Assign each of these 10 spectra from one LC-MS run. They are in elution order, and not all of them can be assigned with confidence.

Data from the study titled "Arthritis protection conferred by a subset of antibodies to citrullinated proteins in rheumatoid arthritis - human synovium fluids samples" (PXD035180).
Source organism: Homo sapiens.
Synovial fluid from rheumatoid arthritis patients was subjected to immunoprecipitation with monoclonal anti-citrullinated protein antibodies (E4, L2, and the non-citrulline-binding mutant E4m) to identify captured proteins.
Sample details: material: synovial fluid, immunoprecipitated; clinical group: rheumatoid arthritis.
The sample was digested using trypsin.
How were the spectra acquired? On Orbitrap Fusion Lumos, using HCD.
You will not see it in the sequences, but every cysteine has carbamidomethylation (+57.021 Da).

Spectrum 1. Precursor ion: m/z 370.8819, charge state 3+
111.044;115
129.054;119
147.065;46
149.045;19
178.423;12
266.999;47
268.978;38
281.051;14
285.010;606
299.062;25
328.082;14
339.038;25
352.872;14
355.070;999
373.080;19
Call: (pyro)-QHLFVKEVK (0.60) or anything else (0.40)
Annotated peaks: none

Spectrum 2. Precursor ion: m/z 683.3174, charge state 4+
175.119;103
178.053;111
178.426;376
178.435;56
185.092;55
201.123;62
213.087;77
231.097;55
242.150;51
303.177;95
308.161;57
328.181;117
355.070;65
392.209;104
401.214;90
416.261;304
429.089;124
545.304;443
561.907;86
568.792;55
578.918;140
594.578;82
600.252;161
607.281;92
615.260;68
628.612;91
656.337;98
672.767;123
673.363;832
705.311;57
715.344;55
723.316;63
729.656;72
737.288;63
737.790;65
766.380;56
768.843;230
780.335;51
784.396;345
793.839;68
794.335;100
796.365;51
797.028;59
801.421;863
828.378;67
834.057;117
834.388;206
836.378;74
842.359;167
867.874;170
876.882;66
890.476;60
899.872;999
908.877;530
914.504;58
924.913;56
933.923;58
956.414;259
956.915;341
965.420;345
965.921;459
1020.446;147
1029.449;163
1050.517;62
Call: ETLEDTRDRM(ox)YQM(ox)DIQQELQR (0.90)
Formula: C110H180N34O43S2; Calculated monoisotopic mass: 2729.2385 Da; Protein: Apolipoprotein B-100 (APOB, P04114); Organism: Homo sapiens
Annotated peaks:
175.119,y1
213.087,b2-18
231.097,b2
242.150,int IQ
303.177,y2
328.181,y5-18^2
392.209,y6-18^2
401.214,y6^2
416.261,y3
545.304,y4
656.337,y5-17
673.363,y5
768.843,b12-18^2
784.396,y6-17
796.365,y18^3
801.421,y6
828.378,b7-17
834.057,y19^3
834.388,y19^3 iso1
842.359,b13-18^2
899.872,b14-18^2
908.877,b14^2
914.504,y7
956.414,b15-18^2
956.915,b15-18^2 iso1
965.420,b15^2
965.921,b15^2 iso1
1020.446,b16-18^2
1029.449,b16^2

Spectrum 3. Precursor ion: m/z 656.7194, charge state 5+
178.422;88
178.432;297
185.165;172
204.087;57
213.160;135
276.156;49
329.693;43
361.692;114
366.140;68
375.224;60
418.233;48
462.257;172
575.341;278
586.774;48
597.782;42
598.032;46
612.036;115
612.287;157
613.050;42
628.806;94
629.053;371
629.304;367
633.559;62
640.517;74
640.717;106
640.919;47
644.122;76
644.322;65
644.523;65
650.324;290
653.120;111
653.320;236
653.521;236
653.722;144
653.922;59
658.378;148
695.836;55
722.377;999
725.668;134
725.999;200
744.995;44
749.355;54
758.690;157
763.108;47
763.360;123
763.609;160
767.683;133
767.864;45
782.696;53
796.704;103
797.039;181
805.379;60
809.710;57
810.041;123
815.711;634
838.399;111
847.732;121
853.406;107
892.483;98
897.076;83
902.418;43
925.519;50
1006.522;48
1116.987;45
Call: VLVDHFGYTKDDKHEQDM(ox)VNGIM(ox)LSVEK (0.90)
Formula: C142H223N37O48S2; Calculated monoisotopic mass: 3278.5588 Da; Protein: Apolipoprotein B-100 (APOB, P04114); Organism: Homo sapiens
Annotated peaks:
185.165,a2
213.160,b2
276.156,y2
329.693,y6-64^2
361.692,y6^2
375.224,y3
418.233,y7^2
462.257,y4
575.341,y5
653.120,p-18^5
653.320,p-17^5
653.521,p-17^5 iso1
653.722,p-17^5 iso2
653.922,p-17^5 iso3
658.378,y6-64
695.836,b12^2
722.377,y6
725.668,b18^3
725.999,b18^3 iso1
758.690,b19^3
796.704,b20^3
797.039,b20^3 iso1
815.711,b21^3
853.406,b22^3
892.483,y8
902.418,b23^3
1006.522,y9

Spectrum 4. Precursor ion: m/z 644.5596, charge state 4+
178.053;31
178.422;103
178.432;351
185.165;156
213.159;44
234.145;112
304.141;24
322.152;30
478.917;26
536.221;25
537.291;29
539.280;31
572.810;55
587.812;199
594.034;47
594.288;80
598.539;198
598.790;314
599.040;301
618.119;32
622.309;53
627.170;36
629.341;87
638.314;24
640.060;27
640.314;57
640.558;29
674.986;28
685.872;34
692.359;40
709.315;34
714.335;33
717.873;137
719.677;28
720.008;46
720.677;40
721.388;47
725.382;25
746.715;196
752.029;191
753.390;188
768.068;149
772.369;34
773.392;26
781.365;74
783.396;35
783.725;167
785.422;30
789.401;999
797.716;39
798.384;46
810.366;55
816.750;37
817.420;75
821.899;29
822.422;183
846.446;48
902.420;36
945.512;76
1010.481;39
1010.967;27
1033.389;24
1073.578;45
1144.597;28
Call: SPHPPEKCVEEFKSLTSCLDSK (0.90)
Formula: C110H175N29O38S2; Calculated monoisotopic mass: 2574.2094 Da; Protein: Apolipoprotein M (APOM, O95445); Organism: Homo sapiens
Annotated peaks:
234.145,y2
304.141,b3-18
322.152,b3
598.539,y20^4
598.790,y20^4 iso1
599.040,y20^4 iso2
640.060,p-18^4
640.314,p-18^4 iso1
709.315,y6
719.677,y18^3
720.008,y18^3 iso1
752.029,y19^3
772.369,y13^2
773.392,b7
781.365,b20^3
797.716,y20^3
810.366,y7
821.899,y14^2
1010.481,y9

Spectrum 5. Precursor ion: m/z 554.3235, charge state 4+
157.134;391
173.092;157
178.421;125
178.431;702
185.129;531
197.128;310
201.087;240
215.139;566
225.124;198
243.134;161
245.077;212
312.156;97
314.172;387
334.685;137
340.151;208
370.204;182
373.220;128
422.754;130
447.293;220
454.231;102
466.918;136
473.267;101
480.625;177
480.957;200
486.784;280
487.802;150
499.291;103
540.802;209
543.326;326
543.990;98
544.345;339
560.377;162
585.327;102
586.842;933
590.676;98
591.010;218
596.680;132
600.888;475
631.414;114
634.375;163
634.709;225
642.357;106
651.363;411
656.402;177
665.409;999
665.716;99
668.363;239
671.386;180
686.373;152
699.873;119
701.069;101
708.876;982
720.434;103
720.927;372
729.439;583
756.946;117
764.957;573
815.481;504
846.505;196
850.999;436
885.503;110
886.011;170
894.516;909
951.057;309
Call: IAELSATAQEIIKSQAIATKK (0.99)
Formula: C97H172N26O32; Calculated monoisotopic mass: 2213.2631 Da; Protein: Apolipoprotein B-100 (APOB, P04114); Organism: Homo sapiens
Annotated peaks:
157.134,a2
173.092,int AT
185.129,b2
201.087,int AE
215.139,int EL-28
225.124,int EL-18
243.134,int EL
314.172,b3
447.293,y4
487.802,y9^2
543.990,y15^3
544.345,y10^2
560.377,y5
585.327,b6
596.680,y17^3
600.888,y11^2
631.414,y6
634.375,y18^3
634.709,y18^3 iso1
656.402,y12-18^2
665.409,y12^2
668.363,b7-18
686.373,b7
701.069,y20^3
720.434,y13-18^2
720.927,y13-17^2
729.439,y13^2
764.957,y14^2
815.481,y15^2
846.505,y8
850.999,y16^2
885.503,y17-18^2
886.011,y17-17^2
894.516,y17^2
951.057,y18^2

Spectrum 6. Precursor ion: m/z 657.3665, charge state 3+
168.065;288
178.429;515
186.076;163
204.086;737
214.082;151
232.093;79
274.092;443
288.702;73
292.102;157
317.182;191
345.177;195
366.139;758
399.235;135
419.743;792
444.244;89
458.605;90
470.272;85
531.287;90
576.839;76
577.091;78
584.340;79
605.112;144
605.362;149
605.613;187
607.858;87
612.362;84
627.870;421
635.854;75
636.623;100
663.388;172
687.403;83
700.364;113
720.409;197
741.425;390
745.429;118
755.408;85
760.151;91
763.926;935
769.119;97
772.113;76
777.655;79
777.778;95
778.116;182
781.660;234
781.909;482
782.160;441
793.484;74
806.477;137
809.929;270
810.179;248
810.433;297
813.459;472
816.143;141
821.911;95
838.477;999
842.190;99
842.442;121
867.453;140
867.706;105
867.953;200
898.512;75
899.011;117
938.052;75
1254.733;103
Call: SSGLVSNAPGVQIRVPGFGK (0.90)
Formula: C87H144N26O26; Calculated monoisotopic mass: 1969.0745 Da; Protein: Phosphatidylcholine-sterol acyltransferase (LCAT, P04180); Organism: Homo sapiens
Annotated peaks:
214.082,b3-18
232.093,b3
317.182,a4
345.177,b4
444.244,b5
627.870,y12^2
663.388,y13^2
720.409,y14^2
755.408,y15-17^2
763.926,y15^2
813.459,y16^2
898.512,y18^2
899.011,y18^2 iso1
1254.733,y12

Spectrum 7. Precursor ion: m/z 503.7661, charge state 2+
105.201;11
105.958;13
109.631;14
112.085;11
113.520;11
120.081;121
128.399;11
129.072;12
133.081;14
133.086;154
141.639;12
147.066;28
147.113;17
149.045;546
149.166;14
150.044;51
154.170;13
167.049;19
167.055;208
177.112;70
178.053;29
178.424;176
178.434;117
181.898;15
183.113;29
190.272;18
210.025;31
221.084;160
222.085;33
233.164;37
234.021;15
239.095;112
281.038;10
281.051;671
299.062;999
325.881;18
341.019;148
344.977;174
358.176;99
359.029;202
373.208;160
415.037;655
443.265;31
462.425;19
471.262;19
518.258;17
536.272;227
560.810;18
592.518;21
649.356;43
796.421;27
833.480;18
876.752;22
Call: (pyro)-QVFLYPEK (0.90)
Formula: C50H71N9O13; Calculated monoisotopic mass: 1005.5171 Da; Protein: Apolipoprotein B-100 (APOB, P04114); Organism: Homo sapiens
Annotated peaks:
120.081,immonium F
147.113,y1
183.113,a2
358.176,b3
373.208,y3
443.265,a4
471.262,b4
518.258,y4-18
536.272,y4
649.356,y5
796.421,y6

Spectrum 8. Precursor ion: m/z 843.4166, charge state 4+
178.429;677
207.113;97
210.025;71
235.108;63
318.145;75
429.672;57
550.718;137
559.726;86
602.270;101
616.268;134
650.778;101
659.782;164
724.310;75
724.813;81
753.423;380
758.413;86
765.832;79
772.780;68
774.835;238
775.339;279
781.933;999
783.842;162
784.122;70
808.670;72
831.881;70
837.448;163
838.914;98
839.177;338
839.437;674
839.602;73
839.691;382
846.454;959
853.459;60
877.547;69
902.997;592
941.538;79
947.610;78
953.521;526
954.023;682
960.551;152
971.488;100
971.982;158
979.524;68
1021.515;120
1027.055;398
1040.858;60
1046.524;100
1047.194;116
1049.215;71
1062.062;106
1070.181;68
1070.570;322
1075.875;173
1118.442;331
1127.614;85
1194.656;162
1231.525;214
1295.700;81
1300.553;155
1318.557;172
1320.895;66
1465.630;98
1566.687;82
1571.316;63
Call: FSDEGTHESQISFTIEGPLTSFGLSNKINSK (0.90)
Formula: C148H228N38O52; Calculated monoisotopic mass: 3369.6365 Da; Protein: Apolipoprotein B-100 (APOB, P04114); Organism: Homo sapiens
Annotated peaks:
207.113,a2
235.108,b2
550.718,b10-18^2
559.726,b10^2
616.268,b11^2
650.778,b12-18^2
659.782,b12^2
724.310,b13-18^2
724.813,b13-18^2 iso1
753.423,y14^2
774.835,b14-18^2
775.339,b14-18^2 iso1
781.933,y15^2
783.842,b14^2
837.448,y16-18^2
838.914,p-18^4
846.454,y16^2
902.997,y17^2
953.521,y18^2
954.023,y18^2 iso1
960.551,y9
1027.055,y19^2
1062.062,y20-17^2
1070.570,y20^2
1118.442,b10
1194.656,y11
1231.525,b11
1295.700,y12
1300.553,b12-18
1318.557,b12
1465.630,b13
1566.687,b14

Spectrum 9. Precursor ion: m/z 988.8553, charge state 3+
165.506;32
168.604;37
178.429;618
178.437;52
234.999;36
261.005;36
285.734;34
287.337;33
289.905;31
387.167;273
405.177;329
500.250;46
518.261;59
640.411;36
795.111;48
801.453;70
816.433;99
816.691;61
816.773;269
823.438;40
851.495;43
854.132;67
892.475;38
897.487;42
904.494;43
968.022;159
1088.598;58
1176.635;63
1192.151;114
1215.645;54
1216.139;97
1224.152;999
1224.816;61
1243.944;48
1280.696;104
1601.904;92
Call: EFQLPSSQISM(ox)VPNVGLKFSISNANIK (0.60) or anything else (0.40)
Annotated peaks:
387.167,b3-18
405.177,b3
500.250,b4-18
518.261,b4
801.453,y15^2
854.132,y24^3
968.022,y18^2
1088.598,y20^2
1192.151,y23-64^2
1215.645,y23-17^2
1216.139,y23-17^2 iso1
1224.152,y23^2
1280.696,y24^2
1601.904,y15

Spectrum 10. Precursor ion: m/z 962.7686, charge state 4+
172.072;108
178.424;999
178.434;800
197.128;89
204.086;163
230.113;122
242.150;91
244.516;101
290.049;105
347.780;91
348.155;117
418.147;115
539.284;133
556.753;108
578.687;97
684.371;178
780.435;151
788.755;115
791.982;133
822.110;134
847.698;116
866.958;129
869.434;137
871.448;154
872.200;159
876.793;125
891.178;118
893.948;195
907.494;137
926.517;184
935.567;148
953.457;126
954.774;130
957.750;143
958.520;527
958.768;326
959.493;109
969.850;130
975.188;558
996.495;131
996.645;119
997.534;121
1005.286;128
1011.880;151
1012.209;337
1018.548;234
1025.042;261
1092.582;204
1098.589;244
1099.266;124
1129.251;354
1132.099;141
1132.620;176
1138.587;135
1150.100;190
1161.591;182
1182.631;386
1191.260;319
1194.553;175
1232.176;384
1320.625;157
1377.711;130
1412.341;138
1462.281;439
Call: QTVNLQLQPYSLVTTLNSDLKYNALDLTNNGKLR (0.60) or anything else (0.40)
Annotated peaks:
230.113,b2
348.155,int PYS
539.284,b5-17
684.371,b6
788.755,y21^3
907.494,b8-18
958.520,p-17^4
958.768,p-17^4 iso1
975.188,y26^3
1025.042,y18^2
1132.099,y20^2
1182.631,y21^2
1232.176,y22^2
1462.281,y26^2